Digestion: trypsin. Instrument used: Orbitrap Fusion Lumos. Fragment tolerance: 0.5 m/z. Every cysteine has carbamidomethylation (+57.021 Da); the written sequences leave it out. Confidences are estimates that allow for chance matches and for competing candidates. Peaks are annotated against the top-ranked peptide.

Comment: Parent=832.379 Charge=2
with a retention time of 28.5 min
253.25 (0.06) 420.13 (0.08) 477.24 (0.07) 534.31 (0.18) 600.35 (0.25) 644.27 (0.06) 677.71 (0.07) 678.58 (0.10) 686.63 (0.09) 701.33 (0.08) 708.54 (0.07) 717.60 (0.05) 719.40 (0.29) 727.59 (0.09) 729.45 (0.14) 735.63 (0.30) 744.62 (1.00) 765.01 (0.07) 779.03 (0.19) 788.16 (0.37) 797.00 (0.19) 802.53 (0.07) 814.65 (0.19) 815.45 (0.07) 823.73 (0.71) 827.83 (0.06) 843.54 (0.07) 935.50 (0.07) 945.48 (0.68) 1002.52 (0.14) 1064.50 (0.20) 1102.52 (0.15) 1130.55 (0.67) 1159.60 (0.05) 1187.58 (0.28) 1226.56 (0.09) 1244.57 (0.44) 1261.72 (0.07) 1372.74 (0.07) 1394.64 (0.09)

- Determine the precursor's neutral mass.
  It is 1662.743 Da, since (m/z − 1.00728) × 2 gives that value.

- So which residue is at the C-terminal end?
  Alanine, written A.

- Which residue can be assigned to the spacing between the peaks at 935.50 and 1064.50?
  The interval measures 129.00 and matches glutamate (E), residue mass 129.04.

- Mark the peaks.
  420.13 is y4, 477.24 is y5, 534.31 is y6, 719.40 is y8, 935.50 is y10, 1064.50 is y11, 1394.64 is y15, 600.35 is b6, 729.45 is b7, 945.48 is b9, 1002.52 is b10, 1130.55 is b11, 1187.58 is b12, 1244.57 is b13, 1372.74 is b14, 744.62 is b15²⁺, 788.16 is b16²⁺, 644.27 is y7-H2O, 253.25 is b2-NH3, 1226.56 is b13-H2O, 779.03 is b16-H2O²⁺, 802.53 is a8, 1102.52 is a11, 1159.60 is a12, 701.33 is y8-H2O or a7, 823.73 is precursor-H2O²⁺

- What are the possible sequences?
  LRSAGDETDGQGGKDSA
Probability correct: 99%

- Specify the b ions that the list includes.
  b6, b7, b9, b10, b11, b12, b13, b14, b15 and b16.

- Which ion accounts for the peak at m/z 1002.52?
  You are looking at b10 at m/z 1002.52, which corresponds to the first 10 residues (LRSAGDETDG), charge 1+.

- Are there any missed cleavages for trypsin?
  The peptide has 2, after R2 and K14.